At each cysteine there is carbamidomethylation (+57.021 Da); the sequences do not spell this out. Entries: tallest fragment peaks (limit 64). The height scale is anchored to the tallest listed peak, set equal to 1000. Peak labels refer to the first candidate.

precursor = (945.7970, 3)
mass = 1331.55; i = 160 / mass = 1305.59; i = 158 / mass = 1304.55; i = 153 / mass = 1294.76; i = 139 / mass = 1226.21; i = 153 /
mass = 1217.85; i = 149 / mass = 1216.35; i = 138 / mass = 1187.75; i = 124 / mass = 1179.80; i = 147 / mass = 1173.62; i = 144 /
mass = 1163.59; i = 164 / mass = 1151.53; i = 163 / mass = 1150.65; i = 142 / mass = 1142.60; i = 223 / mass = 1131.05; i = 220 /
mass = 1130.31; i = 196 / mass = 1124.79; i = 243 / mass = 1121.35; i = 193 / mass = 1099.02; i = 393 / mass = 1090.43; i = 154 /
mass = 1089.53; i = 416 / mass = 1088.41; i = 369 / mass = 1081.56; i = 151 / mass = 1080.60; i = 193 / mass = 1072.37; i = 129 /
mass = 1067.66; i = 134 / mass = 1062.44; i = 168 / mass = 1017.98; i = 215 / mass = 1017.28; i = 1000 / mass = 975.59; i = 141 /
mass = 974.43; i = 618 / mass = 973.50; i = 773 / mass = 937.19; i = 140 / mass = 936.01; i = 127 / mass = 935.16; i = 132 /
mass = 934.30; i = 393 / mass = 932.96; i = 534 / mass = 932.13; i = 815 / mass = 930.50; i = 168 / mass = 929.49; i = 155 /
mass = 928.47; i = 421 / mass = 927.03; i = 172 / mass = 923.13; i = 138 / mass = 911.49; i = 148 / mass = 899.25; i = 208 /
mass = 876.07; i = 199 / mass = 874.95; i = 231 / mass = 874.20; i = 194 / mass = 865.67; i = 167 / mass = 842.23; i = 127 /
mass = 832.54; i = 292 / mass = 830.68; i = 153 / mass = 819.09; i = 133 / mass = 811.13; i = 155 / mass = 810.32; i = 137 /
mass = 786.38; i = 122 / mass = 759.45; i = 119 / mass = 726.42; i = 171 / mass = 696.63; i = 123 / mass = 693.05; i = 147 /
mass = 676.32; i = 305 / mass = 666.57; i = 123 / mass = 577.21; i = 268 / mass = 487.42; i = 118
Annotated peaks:
577.21	y(5)
676.32	y(6)
973.50	y(9)
487.42	y(9)++
1216.35	y(11)
1331.55	y(12)
666.57	y(12)++
1304.55	b(11)
810.32	b(14)++
932.13	b(16)++
1080.60	b(19)++
1130.31	b(20)++
1294.76	b(23)++
874.20	y(16)++ or b(15)++
1088.41	y(10) or b(9)
1305.59	b(11) M+1
Best hit: LVDIICDKMSESLDQDPSLVNSQTK
Confidence: high
Modified residues: only the fixed ones
Molecular formula: C118H199N31O45S2
Precursor mass error: +0.5 ppm
Bonds covered: 7 of 24

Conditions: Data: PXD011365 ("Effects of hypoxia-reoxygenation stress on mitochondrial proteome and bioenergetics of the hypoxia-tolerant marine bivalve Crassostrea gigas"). Species sampled: Magallana gigas. The protein sample was treated with trypsin for digestion. Fragments were measured at unit resolution, so match them within 0.5 m/z.